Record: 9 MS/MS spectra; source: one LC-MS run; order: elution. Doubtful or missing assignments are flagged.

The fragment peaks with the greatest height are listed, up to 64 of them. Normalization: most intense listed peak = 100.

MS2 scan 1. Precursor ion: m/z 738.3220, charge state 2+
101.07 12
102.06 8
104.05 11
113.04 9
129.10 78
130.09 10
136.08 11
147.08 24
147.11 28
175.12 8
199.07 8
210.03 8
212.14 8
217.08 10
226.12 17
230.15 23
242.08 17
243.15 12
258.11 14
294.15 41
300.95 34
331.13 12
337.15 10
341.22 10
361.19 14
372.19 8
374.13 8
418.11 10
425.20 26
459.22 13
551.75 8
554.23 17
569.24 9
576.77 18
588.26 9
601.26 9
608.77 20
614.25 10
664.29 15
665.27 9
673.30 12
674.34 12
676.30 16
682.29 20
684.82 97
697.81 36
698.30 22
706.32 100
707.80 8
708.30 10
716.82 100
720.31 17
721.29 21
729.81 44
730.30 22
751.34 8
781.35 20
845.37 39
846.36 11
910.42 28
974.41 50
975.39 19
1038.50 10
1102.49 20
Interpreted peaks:
Imm-Q 101.07
Imm-E 102.06
Imm-M 104.05
y1-H2O+ 129.10
y1-NH3+ 130.09
Imm-Y 136.08
y1+ 147.11
y2-CH4SO+ 230.15
b2-H2O+ 242.08
y2+ 294.15
y3-CH4SO+ 361.19
int(ENK) 372.19
b3+ 374.13
y3+ 425.20
y8++ 551.75
y4+ 554.23
y9++ 608.77
b5-NH3+ 614.25
y5-H2O+ 664.29
y5-NH3+ 665.27
y10++ 673.30
y5+ 682.29
precursor-CH4SO++ 706.32
precursor-NH3++ 729.81
y6+ 845.37
y7+ 974.41
y8-CH4SO+ 1038.50
y8+ 1102.49
Peptide call: (+43.01)-SENKEYQEMM(+15.99)K (prob. 85%)
Modifications: carbamylation on the N-terminus and oxidation on M10
Molecular formula: C59H94N16O24S2
Measured neutral mass: 1474.629 Da
Residues the ladder does not order: none

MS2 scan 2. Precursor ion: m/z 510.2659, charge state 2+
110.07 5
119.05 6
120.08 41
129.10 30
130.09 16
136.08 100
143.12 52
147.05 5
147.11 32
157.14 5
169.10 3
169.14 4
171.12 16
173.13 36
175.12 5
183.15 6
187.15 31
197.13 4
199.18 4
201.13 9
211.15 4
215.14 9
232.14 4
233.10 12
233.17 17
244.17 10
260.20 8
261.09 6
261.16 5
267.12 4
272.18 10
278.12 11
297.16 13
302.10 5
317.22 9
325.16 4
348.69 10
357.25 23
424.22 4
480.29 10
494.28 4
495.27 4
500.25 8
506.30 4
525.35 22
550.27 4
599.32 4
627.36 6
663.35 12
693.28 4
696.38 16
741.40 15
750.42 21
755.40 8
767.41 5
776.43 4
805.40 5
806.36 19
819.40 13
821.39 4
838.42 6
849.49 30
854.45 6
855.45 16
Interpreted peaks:
Imm-F 120.08
y1-H2O+ 129.10
y1-NH3+ 130.09
Imm-Y 136.08
y1+ 147.11
y2+ 260.20
b2-NH3+ 261.09
b2+ 278.12
y3+ 317.22
y4+ 480.29
y5+ 627.36
y6+ 741.40
y7-NH3+ 838.42
y7+ 855.45
Peptide call: YNNFYGIK via the M+1 peak (prob. 90%)
Modifications: none
Molecular formula: C49H67N11O13
Measured neutral mass: 1018.517 Da (M+1 peak)
Residues the ladder does not order: none

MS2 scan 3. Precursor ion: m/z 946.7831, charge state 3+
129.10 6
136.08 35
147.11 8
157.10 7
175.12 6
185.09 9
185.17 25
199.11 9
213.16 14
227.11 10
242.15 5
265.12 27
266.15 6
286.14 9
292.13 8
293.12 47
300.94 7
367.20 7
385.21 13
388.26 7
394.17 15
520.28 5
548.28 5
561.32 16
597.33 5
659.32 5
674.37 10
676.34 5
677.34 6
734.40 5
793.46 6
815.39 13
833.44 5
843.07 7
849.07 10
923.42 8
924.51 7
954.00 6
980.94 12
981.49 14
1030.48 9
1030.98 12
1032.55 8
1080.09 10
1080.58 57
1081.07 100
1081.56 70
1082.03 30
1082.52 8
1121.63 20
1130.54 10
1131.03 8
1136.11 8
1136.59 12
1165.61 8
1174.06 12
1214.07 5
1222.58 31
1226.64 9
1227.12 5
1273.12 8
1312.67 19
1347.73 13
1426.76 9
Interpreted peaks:
y1-H2O+ 129.10
Imm-Y 136.08
y1+ 147.11
a2+ 265.12
int(TPS) 286.14
b2+ 293.12
int(TPSV) 385.21
y3+ 388.26
b3+ 394.17
b6-H2O+ 659.32
y20+++ 815.39
y21+++ 849.07
y14++ 923.42
y15++ 980.94
y16++ 1030.48
y16++ M+1 1030.98
y18++ 1130.54
y19++ 1174.06
y20-NH3++ 1214.07
y20++ 1222.58
y21++ 1273.12
Peptide call: YETPSVTVDNVMFC(+57.02)YNREEDQLK via the M+1 peak (prob. 90%)
Modifications: carbamidomethylation on C14
Molecular formula: C122H185N31O43S2
Measured neutral mass: 2837.327 Da (M+1 peak)
Residues the ladder does not order: Y1-E2, V6-T7, N10-D20, Q21-L22

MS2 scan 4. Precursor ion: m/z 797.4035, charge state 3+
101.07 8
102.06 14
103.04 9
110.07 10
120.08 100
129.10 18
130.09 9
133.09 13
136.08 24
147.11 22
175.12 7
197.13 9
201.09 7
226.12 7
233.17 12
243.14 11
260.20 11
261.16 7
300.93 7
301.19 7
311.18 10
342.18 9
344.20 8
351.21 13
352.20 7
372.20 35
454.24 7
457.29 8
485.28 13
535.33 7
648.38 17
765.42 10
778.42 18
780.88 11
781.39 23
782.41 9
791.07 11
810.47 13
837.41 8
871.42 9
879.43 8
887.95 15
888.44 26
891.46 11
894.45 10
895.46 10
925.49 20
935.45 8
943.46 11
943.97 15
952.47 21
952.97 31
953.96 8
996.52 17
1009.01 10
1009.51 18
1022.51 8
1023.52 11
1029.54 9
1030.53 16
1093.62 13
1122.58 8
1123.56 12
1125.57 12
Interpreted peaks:
a1+ 101.07
Imm-E 102.06
Imm-F 120.08
y1-H2O+ 129.10
y1-NH3+ 130.09
Imm-Y 136.08
y1+ 147.11
a3+ 301.19
b3-H2O+ 311.18
y3+ 351.21
y8-H2O++ 454.24
y5+ 535.33
y7+ 778.42
y8+ 925.49
b8+ 935.45
y9+ 996.52
y10+ 1125.57
Peptide call: QSIAEKDYAGAEEAFNEALGFK via the M+2 peak (prob. 90%)
Modifications: none
Molecular formula: C106H158N26O37
Measured neutral mass: 2389.189 Da (M+2 peak)
Residues the ladder does not order: Q1-Y8, A9-E12, N16-E17, A18-L19, G20-F21

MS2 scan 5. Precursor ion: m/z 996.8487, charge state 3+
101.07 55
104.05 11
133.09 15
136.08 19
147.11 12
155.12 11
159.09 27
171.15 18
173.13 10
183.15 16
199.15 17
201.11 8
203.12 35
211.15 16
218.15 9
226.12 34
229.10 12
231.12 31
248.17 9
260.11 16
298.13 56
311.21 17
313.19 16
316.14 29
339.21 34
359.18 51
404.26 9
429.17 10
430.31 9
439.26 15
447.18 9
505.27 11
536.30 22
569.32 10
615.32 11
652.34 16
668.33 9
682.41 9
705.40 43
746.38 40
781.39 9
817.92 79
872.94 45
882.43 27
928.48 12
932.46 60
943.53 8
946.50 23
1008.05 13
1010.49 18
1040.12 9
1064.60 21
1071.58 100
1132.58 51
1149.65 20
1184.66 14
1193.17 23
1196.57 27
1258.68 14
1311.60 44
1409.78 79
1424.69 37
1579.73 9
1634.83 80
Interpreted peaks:
Imm-Q 101.07
Imm-M 104.05
Imm-Y 136.08
y1+ 147.11
Imm-W 159.09
a2+ 173.13
y2+ 218.15
int(PGA) 226.12
int(PMS-H2O) 298.13
int(AQI) 313.19
int(PMS) 316.14
int(PGAL) 339.21
y4+ 404.26
int(PMSM) 447.18
y10++ 536.30
b10++ 615.32
b6-H2O+ 652.34
int(PEEAQI) 668.33
y14++ 705.40
int(PKDEYI) 746.38
y18++ 928.48
b8+ 946.50
y10+ 1071.58
b9+ 1132.58
y11+ 1184.66
y14+ 1409.78
Peptide call: SLPKDEYIWPMSMPGALPEEAQISVAK via the M+1 peak (prob. 90%)
Modifications: none
Molecular formula: C135H211N31O41S2
Measured neutral mass: 2987.524 Da (M+1 peak)
Residues the ladder does not order: S1-I8, M11-M13, P14-A16, P18-I23, S24-V25

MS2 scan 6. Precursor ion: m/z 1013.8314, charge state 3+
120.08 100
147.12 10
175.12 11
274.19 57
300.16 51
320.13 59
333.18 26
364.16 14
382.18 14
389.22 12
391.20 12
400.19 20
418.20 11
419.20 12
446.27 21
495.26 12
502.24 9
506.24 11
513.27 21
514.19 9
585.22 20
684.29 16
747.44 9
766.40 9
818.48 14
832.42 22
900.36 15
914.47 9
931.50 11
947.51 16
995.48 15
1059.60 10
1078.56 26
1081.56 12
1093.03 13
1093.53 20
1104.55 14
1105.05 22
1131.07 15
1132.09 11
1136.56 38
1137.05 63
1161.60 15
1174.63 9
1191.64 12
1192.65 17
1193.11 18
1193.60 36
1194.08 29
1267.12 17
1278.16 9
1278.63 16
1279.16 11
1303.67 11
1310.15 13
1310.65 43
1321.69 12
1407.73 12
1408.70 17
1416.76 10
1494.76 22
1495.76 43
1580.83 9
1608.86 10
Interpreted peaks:
Imm-F 120.08
y1+ 175.12
y2+ 274.19
b3+ 320.13
y3+ 389.22
a4+ 391.20
b4+ 419.20
b5+ 506.24
b7+ 766.40
y7+ 832.42
y8-NH3+ 914.47
y8+ 931.50
y9+ 1059.60
y18++ 1093.03
y18++ M+1 1093.53
y19-CH4SO++ 1104.55
y19-CH4SO++ M+1 1105.05
y19++ 1136.56
y10+ 1174.63
y11+ 1303.67
y22++ 1310.15
y22++ M+1 1310.65
y12+ 1416.76
Peptide call: GDFVSFLSC(+57.02)GM(+15.99)QLYLEDKVTQVDDVR via the M+2 peak (prob. 70%) or GDFVSFLSC(+57.02)GM(+15.99)Q(+0.98)LYLEDKVTQVDDVR via the M+1 peak (prob. 20%)
A deamidated peptide is hard to tell from a heavier isotope of the unmodified one.
Measured neutral mass: 3038.472 Da (M+2 peak)

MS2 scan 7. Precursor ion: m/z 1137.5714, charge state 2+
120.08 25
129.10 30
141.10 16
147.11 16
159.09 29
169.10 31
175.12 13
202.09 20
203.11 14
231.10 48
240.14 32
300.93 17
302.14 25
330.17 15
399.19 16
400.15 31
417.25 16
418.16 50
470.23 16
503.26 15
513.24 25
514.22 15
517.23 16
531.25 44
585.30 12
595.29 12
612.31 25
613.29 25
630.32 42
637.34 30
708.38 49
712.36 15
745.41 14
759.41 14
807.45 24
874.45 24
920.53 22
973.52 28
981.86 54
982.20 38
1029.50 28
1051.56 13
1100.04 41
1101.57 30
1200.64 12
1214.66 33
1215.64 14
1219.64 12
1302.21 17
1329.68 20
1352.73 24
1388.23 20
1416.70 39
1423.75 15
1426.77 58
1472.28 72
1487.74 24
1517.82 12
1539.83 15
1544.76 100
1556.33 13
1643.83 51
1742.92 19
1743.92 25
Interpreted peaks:
y1+ 175.12
b2+ 202.09
int(SEI) 330.17
b4-H2O+ 400.15
y3+ 417.25
b4+ 418.16
a5+ 503.26
b5-H2O+ 513.24
b5-NH3+ 514.22
b5+ 531.25
b6-H2O+ 612.31
b6-NH3+ 613.29
b6+ 630.32
y5+ 637.34
y6+ 708.38
b7-NH3+ 712.36
y7+ 807.45
y8+ 920.53
y9+ 1051.56
y10+ 1214.66
y11+ 1329.68
y12+ 1416.70
y13+ 1487.74
y14+ 1544.76
y15+ 1643.83
y16+ 1742.92
y16+ M+1 1743.92
Peptide call: SNSEIVVGASDYMLVAGYLER via the M+1 peak (prob. 99%)
Modifications: none
Molecular formula: C99H157N25O34S
Measured neutral mass: 2273.128 Da (M+1 peak)
Residues the ladder does not order: S1-N2, S3-E4, G17-Y18, L19-E20

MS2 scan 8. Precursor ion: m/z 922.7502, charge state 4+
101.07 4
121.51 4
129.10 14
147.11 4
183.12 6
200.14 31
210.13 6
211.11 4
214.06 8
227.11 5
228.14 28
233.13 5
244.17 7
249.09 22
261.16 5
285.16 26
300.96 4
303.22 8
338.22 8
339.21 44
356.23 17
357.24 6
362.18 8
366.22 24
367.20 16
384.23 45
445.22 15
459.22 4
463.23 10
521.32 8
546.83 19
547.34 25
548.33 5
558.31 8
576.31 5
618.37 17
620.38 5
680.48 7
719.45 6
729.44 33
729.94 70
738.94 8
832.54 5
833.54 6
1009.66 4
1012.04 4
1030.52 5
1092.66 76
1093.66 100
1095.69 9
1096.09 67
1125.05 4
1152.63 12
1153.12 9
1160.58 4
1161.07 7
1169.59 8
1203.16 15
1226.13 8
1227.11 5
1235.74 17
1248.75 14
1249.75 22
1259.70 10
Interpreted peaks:
a1+ 101.07
y1-H2O+ 129.10
y1+ 147.11
y2+ 244.17
b7++ 459.22
y11++ 618.37
y6+ 680.48
b8+ 1030.52
b19-H2O++ 1125.05
b20-H2O++ 1160.58
b20-NH3++ 1161.07
b21++ 1226.13
y11+ 1235.74
Peptide call: QRYWGEPIPVIHWEDGTTTALPESELPLLLPK via the M+2 peak (prob. 60%)
Measured neutral mass: 3686.972 Da (M+2 peak)

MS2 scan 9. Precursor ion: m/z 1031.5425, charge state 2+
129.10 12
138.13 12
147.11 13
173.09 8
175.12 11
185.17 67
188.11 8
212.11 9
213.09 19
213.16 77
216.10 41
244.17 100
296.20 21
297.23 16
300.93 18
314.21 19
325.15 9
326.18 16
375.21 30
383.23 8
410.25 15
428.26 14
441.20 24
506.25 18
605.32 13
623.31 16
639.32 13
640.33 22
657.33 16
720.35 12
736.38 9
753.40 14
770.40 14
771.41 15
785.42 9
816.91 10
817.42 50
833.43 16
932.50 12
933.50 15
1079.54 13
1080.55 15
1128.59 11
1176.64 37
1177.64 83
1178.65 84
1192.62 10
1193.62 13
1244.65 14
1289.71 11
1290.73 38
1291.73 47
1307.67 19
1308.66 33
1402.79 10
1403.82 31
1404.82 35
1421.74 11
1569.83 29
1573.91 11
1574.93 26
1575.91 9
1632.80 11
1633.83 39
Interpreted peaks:
y1-H2O+ 129.10
y1+ 147.11
a2+ 185.17
b2+ 213.16
y2+ 244.17
b3-H2O+ 296.20
b3+ 314.21
int(PDI) 326.18
y3+ 375.21
b4-H2O+ 410.25
b4+ 428.26
int(PDID) 441.20
y4+ 506.25
y5+ 605.32
b6-NH3+ 623.31
b6+ 640.33
y6+ 720.35
b7-NH3+ 736.38
b7+ 753.40
y14++ 816.91
y14++ M+1 817.42
y7+ 833.43
y8+ 932.50
y8+ M+1 933.50
y9+ 1079.54
y9+ M+1 1080.55
b10+ 1128.59
y10+ 1192.62
y10+ M+1 1193.62
y11+ 1307.67
y14+ 1632.80
Peptide call: IVTNPDIDLM(+15.99)VLDVMMPK via the M+2 peak (prob. 99%)
Modifications: oxidation on M10
Molecular formula: C90H154N20O28S3
Measured neutral mass: 2061.070 Da (M+2 peak)
Residues the ladder does not order: I1-V2, P5-D6

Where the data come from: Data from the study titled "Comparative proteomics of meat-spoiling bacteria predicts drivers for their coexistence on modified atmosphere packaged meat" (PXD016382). Recorded for this sample: material: bacterial cells; medium: meat simulation medium; time: exponential growth phase. Protease used: trypsin. The peptide ions were fragmented by HCD; the mass spectrometer was Q Exactive HF-X.